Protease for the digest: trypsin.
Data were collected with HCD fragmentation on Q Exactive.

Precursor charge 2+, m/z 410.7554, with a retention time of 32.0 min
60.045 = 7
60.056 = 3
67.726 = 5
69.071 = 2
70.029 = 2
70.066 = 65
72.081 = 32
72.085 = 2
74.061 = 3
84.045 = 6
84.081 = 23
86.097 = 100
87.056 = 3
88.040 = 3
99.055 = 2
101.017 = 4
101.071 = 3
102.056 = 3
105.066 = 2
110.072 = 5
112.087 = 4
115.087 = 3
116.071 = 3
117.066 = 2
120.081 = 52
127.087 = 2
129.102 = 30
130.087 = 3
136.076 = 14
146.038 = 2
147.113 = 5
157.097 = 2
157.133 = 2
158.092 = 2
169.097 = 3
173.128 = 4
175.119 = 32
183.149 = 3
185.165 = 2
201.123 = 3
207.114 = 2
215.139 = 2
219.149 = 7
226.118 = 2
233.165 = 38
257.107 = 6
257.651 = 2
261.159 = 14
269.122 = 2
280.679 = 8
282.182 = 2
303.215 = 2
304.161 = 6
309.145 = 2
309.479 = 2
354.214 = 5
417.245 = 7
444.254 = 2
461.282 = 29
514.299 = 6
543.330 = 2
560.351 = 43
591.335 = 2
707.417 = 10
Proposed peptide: LFVGTKR
Est. probability: 99%
Not ruled out: nothing close
Elemental formula: C38H65N11O9; Theoretical neutral mass: 819.4967 Da; Intensity explained: 68%; Backbone bonds with an ion: 6 of 6; Observed mass: 819.496 Da; Order not shown by the fragments: none
Peaks accounted for: 72.081 [Imm-V]; 74.061 [Imm-T]; 84.081 [Imm-K-NH3]; 86.097 [Imm-L/I]; 112.087 [Imm-R-NH3]; 120.081 [Imm-F]; 129.102 [int(VG-CO)]; 157.097 [int(VG)]; 158.092 [y1-NH3+]; 175.119 [y1+]; 233.165 [a2+]; 261.159 [b2+]; 280.679 [y5++]; 303.215 [y2+]; 354.214 [y6++]; 417.245 [b4+]; 444.254 [y4-NH3+]; 461.282 [y4+]; 543.330 [y5-NH3+]; 560.351 [y5+]; 707.417 [y6+]